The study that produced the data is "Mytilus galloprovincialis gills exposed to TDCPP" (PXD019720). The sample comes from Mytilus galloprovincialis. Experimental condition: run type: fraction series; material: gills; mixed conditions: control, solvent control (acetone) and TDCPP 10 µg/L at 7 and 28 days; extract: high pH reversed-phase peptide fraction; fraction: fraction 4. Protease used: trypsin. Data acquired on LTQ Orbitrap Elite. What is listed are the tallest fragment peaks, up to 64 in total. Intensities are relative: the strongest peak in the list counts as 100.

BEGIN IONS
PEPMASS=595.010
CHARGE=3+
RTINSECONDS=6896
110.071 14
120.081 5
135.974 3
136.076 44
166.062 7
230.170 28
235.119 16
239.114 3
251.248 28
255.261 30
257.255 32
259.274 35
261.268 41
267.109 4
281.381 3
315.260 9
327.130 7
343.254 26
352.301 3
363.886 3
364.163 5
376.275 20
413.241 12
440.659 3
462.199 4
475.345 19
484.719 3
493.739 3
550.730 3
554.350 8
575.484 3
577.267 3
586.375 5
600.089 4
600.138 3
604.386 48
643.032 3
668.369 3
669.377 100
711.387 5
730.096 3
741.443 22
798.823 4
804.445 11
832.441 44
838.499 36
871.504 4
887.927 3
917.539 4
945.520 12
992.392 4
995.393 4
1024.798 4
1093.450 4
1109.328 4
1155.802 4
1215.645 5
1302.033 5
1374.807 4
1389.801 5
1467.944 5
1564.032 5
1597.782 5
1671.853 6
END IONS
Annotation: 376.275 -> y1, 475.345 -> y2, 604.386 -> y3, 741.443 -> y4, 838.499 -> y5, 343.254 -> b1, 554.350 -> b3, 669.377 -> b4, 832.441 -> b5, 945.520 -> b6, 586.375 -> y3-H2O, 315.260 -> a1, 804.445 -> a5, 235.119 -> int PH, 239.114 -> int HE-CO, 267.109 -> int HE, 327.130 -> int PND, 364.163 -> int PHE, 110.071 -> immonium H, 136.076 -> immonium Y, 230.170 -> whole tag
Putative IDs: {"(tmt)-LPNDYIPHEVK(tmt)": "high, 99%"}
PTMs: a TMT 6/10/11-plex tag on the N-terminus and a TMT 6/10/11-plex tag on K11
Elemental formula: C77[13C]8H133N17[15N]2O22
Share of listed intensity explained: 60%
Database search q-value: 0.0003
Species: Mytilus galloprovincialis
Observed mass: 1782.008 Da